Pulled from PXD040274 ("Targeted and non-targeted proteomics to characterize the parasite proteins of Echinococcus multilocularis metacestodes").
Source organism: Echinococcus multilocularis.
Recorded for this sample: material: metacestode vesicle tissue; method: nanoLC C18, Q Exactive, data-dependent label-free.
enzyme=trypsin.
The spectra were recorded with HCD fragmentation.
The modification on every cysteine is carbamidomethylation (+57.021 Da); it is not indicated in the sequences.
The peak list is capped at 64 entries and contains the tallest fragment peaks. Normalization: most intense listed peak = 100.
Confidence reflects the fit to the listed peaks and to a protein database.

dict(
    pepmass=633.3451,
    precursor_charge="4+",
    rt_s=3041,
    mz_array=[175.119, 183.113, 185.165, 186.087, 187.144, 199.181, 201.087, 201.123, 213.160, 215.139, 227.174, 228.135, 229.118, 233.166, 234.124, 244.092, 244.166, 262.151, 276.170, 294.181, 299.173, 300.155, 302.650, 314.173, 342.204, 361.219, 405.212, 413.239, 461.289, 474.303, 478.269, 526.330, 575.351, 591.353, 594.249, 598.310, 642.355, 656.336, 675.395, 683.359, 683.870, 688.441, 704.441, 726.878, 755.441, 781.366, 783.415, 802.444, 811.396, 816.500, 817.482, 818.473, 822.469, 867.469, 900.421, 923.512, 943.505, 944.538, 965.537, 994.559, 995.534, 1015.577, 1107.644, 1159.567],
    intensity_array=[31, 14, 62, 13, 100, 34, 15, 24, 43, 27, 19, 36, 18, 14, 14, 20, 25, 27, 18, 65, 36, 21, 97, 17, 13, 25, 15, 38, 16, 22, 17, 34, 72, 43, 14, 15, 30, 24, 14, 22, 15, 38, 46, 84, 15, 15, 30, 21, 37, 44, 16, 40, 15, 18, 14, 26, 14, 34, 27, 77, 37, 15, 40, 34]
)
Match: KYSVLLNFLSGLLRDPAGYEFK, probability 0.90
Mods: none; Formula: C120H184N28O32; Calculated monoisotopic mass: 2529.3631 Da; Mass error: -4.7 ppm; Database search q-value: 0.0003; Protein: Coatomer subunit gamma (EmuJ_000129600, A0A087VZ69); Protein positions: 393-414; Organism: Echinococcus multilocularis; Observed mass: 2529.351 Da; Order taken from the database: K1-V4, G11-L12, L13-D15, P16-A17, G18-E20, F21-K22
Assignments: 276.170 -> y_2-H2O, 294.181 -> y_2, 405.212 -> y_3-H2O, 478.269 -> b_4, 591.353 -> b_5, 598.310 -> y_10++, 683.359 -> y_12++, 704.441 -> b_6, 726.878 -> y_13++, 783.415 -> y_14++, 811.396 -> y_7, 818.473 -> b_7, 944.538 -> b_17++, 965.537 -> b_8